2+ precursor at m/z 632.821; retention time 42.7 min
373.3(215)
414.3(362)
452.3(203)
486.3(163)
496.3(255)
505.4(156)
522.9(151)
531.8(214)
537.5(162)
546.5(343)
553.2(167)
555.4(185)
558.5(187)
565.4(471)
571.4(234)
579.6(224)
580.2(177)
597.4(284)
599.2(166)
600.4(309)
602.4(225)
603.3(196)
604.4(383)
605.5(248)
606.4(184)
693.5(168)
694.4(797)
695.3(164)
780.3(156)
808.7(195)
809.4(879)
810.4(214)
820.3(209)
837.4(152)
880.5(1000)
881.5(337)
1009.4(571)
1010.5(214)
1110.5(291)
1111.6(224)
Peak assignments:
y3: 452.3
y8^2: 505.4
b6-H2O: 553.2
y4: 565.4
y10^2: 604.4
y5: 694.4
y5 13C: 695.3
y6: 809.4
y6 13C: 810.4
y7: 880.5
y7 13C: 881.5
y8: 1009.4
y8 13C: 1010.5
y9: 1110.5
y9 13C: 1111.6
Hits:
- GPTEADELMK[Label:13C(6)15N(2)]R[Label:13C(6)15N(4)] (99%)
Molecular formula: C39[13C]12H87N9[15N]6O19S; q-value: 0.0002; From protein: Glucose-6-phosphate 1-dehydrogenase (G6PD, P11413); Species: Homo sapiens; Measured neutral mass: 1263.627 Da; Residues whose order the peaks leave open: M9-R11

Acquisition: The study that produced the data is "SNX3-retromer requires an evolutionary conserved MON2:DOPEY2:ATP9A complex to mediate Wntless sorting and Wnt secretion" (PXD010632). The sample comes from Homo sapiens. Experimental condition: strain: RPE-1; material: cell lysate; extract: GFP nanotrap immunoprecipitation; silac channels: GFP (light), GFP-SNX3 (medium), GFP-SNX12 (heavy). Proteins were cut into peptides with trypsin. Recorded with CID fragmentation (instrument: LTQ Orbitrap Velos). Low-resolution MS/MS; allow 0.5 m/z on fragment masses.